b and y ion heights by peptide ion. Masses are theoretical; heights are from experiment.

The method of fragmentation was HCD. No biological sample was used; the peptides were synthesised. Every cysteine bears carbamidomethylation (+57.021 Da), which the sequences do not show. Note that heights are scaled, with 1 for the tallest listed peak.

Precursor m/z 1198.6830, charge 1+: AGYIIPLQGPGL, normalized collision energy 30
286.176[0.14] [y3]
292.129[0.25] [b3]
343.198[0.08] [y4]
405.213[0.35] [b4]
471.256[0.20] [y5]
518.297[0.08] [b5]
615.350[0.09] [b6]
681.393[1.00] [y7]
794.477[0.07] [y8]
856.493[0.05] [b8]
913.514[0.09] [b9]

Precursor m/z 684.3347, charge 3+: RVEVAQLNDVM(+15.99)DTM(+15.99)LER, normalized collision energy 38
175.119[0.27] [y1]
256.177[0.03] [b2]
278.166[0.05] [b5++]
304.162[0.09] [y2]
342.195[0.03] [b6++]
385.219[0.26] [b3]
417.246[0.11] [y3]
484.288[0.43] [b4]
513.272[0.06] [b9++]
555.325[0.63] [b5]
564.281[0.06] [y4]
665.329[0.12] [y5]
683.383[1.00] [b6]
780.356[0.12] [y6]
796.468[0.15] [b7]
910.510[0.09] [b8]
927.391[0.10] [y7]
1025.537[0.52] [b9]
1124.606[0.02] [b10]
1141.486[0.02] [y9]

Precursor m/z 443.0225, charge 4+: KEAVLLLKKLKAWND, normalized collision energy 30
134.045[0.92] [y1]
248.088[0.07] [y2]
258.145[0.15] [b2]
329.182[0.29] [b3]
410.252[0.11] [y10+++]
428.250[1.00] [b4]
445.974[0.08] [b12+++]
508.001[0.30] [b13+++]
512.350[0.06] [b9++]
541.334[0.92] [b5]
546.015[0.13] [b14+++]
558.332[0.13] [y9++]
568.892[0.10] [b10++]
614.874[0.20] [y10++]
632.939[0.10] [b11++]
654.419[0.38] [b6]
671.416[0.07] [y11++]
767.503[0.13] [b7]
874.478[0.07] [y7]

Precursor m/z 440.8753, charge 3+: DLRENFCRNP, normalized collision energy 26
116.071[0.42] [y1]
229.118[0.07] [b2]
273.626[0.03] [y4++]
314.656[0.06] [b5++]
347.160[0.12] [y5++]
385.219[0.06] [b3]
386.215[0.32] [y3]
388.190[0.07] [b6++]
514.262[0.09] [b4]
546.245[1.00] [y4]
546.754[0.63] [y8++]
603.278[0.71] [b9++]
628.305[0.57] [b5]
693.314[0.13] [y5]
775.373[0.10] [b6]
807.357[0.02] [y6]

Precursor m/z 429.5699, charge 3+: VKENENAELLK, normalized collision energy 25
147.113[0.71] [y1]
187.144[0.04] [y3++]
228.171[0.17] [b2]
236.132[0.03] [b4++]
251.665[0.01] [y4++]
260.197[0.52] [y2]
287.184[0.10] [y5++]
300.653[0.16] [b5++]
344.205[0.05] [y6++]
357.213[0.05] [b3]
357.674[0.24] [b6++]
373.281[0.93] [y3]
393.193[0.09] [b7++]
457.714[0.03] [b8++]
471.256[0.12] [b4]
502.324[0.84] [y4]
573.361[1.00] [y5]
594.317[0.99] [y10++]
600.299[0.29] [b5]
687.404[0.36] [y6]
714.342[0.12] [b6]
785.379[0.06] [b7]
816.446[0.02] [y7]
914.421[0.04] [b8]
930.489[0.02] [y8]
1027.505[0.03] [b9]
1059.532[0.02] [y9]

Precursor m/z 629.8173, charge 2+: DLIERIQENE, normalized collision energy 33
148.060[0.50] [y1]
229.118[1.00] [b2]
262.103[0.37] [y2]
342.202[0.12] [b3]
391.146[0.05] [y3]
471.245[0.03] [b4]
519.205[0.02] [y4]
627.346[0.45] [b5]
740.430[0.28] [b6]
788.390[0.25] [y6]
868.489[0.61] [b7]
917.432[0.75] [y7]
997.531[0.49] [b8]
1030.516[0.66] [y8]
1111.574[0.13] [b9]